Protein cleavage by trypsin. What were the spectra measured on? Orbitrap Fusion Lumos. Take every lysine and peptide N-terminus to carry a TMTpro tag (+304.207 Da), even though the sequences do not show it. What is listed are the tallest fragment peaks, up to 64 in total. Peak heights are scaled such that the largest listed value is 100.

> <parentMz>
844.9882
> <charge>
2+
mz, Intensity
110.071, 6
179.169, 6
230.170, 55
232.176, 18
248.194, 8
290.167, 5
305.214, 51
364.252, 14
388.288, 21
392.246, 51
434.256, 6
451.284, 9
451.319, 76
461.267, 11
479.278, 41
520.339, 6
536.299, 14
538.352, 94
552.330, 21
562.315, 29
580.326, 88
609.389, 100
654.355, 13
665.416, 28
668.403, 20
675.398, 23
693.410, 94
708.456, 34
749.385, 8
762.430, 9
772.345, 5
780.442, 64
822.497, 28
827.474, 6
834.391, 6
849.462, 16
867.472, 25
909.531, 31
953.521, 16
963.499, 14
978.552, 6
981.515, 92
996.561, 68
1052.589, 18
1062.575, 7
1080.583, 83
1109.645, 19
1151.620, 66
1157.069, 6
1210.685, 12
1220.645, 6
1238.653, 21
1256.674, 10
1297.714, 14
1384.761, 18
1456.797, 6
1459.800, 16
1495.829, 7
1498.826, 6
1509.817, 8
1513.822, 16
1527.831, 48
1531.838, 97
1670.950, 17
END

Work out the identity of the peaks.
y1 at 451.32; y2 at 538.35; y3 at 609.39; y4 at 708.46; y5 at 822.50; y6 at 909.53; y7 at 996.56; y8 at 1109.65; y9 at 1210.69; y10 at 1297.71; b1 at 392.25; b2 at 479.28; b3 at 580.33; b4 at 693.41; b5 at 780.44; b6 at 867.47; b7 at 981.52; b8 at 1080.58; b9 at 1151.62; b10 at 1238.65; y2-H2O at 520.34; y7-H2O at 978.55; b2-H2O at 461.27; b3-H2O at 562.32; b4-H2O at 675.40; b5-H2O at 762.43; b6-H2O at 849.46; b7-H2O at 963.50; b8-H2O at 1062.58; b10-H2O at 1220.65; a1 at 364.25; a2 at 451.28; a3 at 552.33; a4 at 665.42; a7 at 953.52; a8 at 1052.59; tag ion at 305.21

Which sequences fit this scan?
SSTISSNVASK (prob. 99%)

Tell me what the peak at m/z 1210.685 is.
m/z 1210.685 is labelled y9, which refers to the last 9 residues (TISSNVASK), charge 1+.

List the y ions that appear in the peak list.
y1, y2, y3, y4, y5, y6, y7, y8, y9 and y10.

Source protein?
Keratin, type II cytoskeletal 2 epidermal (KRT2, P35908, Homo sapiens), residues 505 to 515.